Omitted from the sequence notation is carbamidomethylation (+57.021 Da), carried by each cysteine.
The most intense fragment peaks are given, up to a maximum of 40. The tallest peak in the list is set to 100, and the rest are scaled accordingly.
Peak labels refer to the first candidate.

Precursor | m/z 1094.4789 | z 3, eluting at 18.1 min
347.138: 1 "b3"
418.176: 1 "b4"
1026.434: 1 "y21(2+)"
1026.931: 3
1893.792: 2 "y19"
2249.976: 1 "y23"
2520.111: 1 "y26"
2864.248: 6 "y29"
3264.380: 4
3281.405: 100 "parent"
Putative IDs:
#1 VCSAPCSGNVVVGTPNACAPCAGAGACSGGCKK: 0.60
Neutral mass: 3280.415 Da

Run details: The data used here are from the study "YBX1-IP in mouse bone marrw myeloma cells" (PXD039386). This one is from Mus musculus. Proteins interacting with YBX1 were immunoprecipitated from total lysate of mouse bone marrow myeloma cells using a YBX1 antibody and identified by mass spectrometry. Experimental condition: material: bone marrow myeloma cells; treatment: immunoprecipitation with anti-YBX1 antibody; extract: YBX1 immunoprecipitate, in-gel trypsin digest. Digestion was done with trypsin. The peptide ions were fragmented by CID; the mass spectrometer was Q Exactive HF.